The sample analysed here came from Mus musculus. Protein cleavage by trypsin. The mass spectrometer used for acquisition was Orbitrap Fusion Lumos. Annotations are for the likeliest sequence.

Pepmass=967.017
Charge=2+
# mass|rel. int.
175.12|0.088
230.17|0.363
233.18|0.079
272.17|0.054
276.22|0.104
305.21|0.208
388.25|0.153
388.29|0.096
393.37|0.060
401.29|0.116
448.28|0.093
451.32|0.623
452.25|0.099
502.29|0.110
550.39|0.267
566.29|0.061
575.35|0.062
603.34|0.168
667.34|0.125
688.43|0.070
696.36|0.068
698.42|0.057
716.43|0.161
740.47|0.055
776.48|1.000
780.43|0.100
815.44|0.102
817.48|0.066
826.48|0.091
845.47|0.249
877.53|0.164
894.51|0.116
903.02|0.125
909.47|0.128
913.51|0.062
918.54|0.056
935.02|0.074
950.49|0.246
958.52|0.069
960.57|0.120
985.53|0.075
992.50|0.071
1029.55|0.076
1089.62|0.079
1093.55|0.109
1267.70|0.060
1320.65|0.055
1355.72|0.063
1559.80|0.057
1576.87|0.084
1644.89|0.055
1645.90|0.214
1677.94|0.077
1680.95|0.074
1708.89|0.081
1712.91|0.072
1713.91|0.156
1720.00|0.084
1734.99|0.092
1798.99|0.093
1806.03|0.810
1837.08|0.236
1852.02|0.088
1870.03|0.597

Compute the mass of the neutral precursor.
The neutral mass is 1932.019 Da, from (m/z − 1.00728) × 2.

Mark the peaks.
451.32 is y1, 550.39 is y2, 776.48 is y4, 877.53 is y5, 452.25 is b1, 566.29 is b2, 667.34 is b3, 780.43 is b4, 909.47 is b5, 960.57 is y6-CH4SO, 502.29 is b2-CH4SO, 603.34 is b3-CH4SO, 716.43 is b4-CH4SO, 845.47 is b5-CH4SO, 992.50 is b6-CH4SO, 1093.55 is b7-CH4SO, 935.02 is precursor-CH4SO++, 305.21 is tag ion

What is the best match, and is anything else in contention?
* [TMTpro]-M[Oxidation]NTLEM[Oxidation]TPEVK[TMTpro] (0.99)